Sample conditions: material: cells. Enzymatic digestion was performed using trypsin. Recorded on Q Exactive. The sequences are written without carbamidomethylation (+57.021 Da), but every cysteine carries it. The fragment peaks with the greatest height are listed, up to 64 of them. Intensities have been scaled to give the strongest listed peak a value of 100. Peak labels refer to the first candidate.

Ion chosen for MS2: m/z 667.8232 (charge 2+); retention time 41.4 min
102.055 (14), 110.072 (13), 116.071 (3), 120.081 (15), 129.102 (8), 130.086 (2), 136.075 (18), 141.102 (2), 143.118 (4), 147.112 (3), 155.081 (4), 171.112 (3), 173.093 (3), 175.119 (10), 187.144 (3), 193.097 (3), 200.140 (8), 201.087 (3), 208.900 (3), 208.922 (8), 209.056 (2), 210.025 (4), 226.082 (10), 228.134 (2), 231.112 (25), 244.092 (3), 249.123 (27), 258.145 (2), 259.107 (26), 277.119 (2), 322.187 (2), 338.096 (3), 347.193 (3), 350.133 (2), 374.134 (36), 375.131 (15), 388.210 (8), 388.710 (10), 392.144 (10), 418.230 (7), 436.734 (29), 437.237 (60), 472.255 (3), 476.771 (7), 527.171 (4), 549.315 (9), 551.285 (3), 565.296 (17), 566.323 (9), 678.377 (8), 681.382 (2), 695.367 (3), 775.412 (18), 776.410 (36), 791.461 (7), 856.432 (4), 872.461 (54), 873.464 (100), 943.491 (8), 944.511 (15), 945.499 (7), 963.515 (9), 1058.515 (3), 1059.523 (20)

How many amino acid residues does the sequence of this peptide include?
11 residues in total.

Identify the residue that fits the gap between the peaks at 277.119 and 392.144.
The separation is 115.025, consistent with aspartate (D) at residue mass 115.027.

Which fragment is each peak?
| m/z | ion |
|---|---|
| 175.119 | y1 +R |
| 322.187 | y2 +F |
| 549.315 | y4 +QV |
| 775.412 | y6 +PE |
| 388.210 | y6^2+ |
| 872.461 | y7 +P |
| 436.734 | y7^2+ |
| 943.491 | y8 +A |
| 472.255 | y8^2+ |
| 1058.515 | y9 +D |
| 277.119 | b2 +EF |
| 392.144 | b3 +D |
| 259.107 | b2-H2O |
| 374.134 | b3-H2O |
| 102.055 | a1 |
| 249.123 | a2 |
| 551.285 | int. PPEQV |
| 120.081 | imm. F |

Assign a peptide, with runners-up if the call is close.
* EFDAPPEQVFR - 99%

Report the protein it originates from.
Activator of HSP90 ATPase (RAM_20870, A0A9R0U9B6), residues 24 to 34.

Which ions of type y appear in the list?
y1, y2, y4, y6, y7, y8 and y9.